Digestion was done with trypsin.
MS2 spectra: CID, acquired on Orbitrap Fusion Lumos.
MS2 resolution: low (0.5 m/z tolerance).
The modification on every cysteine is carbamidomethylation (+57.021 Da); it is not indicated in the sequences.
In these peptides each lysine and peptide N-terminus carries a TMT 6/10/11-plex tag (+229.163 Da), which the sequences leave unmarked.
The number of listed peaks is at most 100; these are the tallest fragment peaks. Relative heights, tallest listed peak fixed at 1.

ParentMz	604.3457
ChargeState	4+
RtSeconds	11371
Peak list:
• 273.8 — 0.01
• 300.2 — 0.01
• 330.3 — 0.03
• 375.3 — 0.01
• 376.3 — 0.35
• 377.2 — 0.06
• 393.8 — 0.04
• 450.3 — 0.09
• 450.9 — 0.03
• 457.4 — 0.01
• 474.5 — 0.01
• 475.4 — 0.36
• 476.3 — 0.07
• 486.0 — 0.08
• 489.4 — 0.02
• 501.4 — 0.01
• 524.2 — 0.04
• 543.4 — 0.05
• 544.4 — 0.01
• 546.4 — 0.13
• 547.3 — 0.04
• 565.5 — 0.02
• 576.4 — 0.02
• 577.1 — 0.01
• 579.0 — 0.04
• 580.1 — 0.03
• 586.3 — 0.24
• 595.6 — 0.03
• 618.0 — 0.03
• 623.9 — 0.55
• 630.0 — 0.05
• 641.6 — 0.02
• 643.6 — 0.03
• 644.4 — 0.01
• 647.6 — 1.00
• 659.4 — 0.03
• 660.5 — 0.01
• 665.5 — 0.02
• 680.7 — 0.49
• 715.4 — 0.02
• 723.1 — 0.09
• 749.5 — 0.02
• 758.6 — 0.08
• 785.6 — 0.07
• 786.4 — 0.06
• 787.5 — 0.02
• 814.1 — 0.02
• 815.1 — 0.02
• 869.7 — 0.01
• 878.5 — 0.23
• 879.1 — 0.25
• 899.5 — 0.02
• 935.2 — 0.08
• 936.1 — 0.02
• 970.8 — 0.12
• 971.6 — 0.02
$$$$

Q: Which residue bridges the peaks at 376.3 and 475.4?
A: The step is 99.1; valine (V) has residue mass 99.1 and matches it.

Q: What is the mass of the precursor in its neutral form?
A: Evaluating 4 × (m/z − 1.00728) gives 2413.354 Da.

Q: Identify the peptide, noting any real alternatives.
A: ATLEAAIADAEQRGELAVK (prob. 0.99)

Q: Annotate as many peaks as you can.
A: y4^2 330.3, y1 376.3, y1 M+1 377.2, b7^2 450.3, y2 475.4, y2 M+1 476.3, b9^2 543.4, y3 546.4, y3 M+1 547.3, y8^2 565.5, b10^2 579.0, y9^2 630.0, y4 659.4, y4 M+1 660.5, y10^2 665.5, y11^2 723.1, b13^2 785.6, b14^2 814.1, b15^2 878.5, b16^2 935.2, b17^2 970.8